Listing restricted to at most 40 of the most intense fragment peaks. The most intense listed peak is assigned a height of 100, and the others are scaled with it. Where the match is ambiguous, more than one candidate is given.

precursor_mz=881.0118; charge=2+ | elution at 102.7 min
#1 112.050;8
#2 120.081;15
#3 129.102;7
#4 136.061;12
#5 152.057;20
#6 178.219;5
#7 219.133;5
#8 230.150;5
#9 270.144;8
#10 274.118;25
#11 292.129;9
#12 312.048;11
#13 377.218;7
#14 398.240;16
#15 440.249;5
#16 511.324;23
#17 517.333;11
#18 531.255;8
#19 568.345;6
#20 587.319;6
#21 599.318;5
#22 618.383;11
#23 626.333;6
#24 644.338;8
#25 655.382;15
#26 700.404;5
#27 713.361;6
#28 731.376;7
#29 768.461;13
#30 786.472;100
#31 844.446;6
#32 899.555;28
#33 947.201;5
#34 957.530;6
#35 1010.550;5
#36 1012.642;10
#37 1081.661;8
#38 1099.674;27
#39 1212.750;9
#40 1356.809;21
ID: GSFLGSLSLLPATKLGSI
Confidence: 0.99
Elemental formula: C81H137N19O24
Theoretical neutral mass: 1760.0084 Da
Error: +0.4 ppm
From protein: Acetyl-CoA acetyltransferase, mitochondrial (ACAT1, P24752)
Protein's organism: Homo sapiens
Stretches of unproven order: G1-F3, G5-S6, P11-A12, K14-G16, S17-I18
Annotation: [(120.081, "imm(F)"), (219.133, "y2"), (230.150, "internal TK"), (270.144, "internal PAT"), (274.118, "b3-H2O"), (292.129, "b3"), (398.240, "internal PATK"), (511.324, "internal PATKL"), (517.333, "y5"), (531.255, "b6-H2O"), (568.345, "internal PATKLG"), (618.383, "y6"), (644.338, "b7-H2O"), (731.376, "b8-H2O"), (768.461, "y8-H2O"), (786.472, "y8"), (844.446, "b9-H2O"), (899.555, "y9"), (957.530, "b10-H2O"), (1012.642, "y10"), (1081.661, "y11-H2O"), (1099.674, "y11"), (1212.750, "y12"), (1356.809, "y14")]

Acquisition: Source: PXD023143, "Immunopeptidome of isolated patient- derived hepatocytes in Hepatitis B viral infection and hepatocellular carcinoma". Sample origin: Homo sapiens. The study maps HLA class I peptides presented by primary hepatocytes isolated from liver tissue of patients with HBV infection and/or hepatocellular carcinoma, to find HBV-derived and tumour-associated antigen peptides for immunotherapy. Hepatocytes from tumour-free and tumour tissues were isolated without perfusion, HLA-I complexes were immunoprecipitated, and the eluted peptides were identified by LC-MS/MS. Conditions of this sample: extract: HLA-I bound peptides (immunoprecipitation). Take into account that no protease digestion was applied to these peptides. Setup: Orbitrap Fusion Lumos, HCD.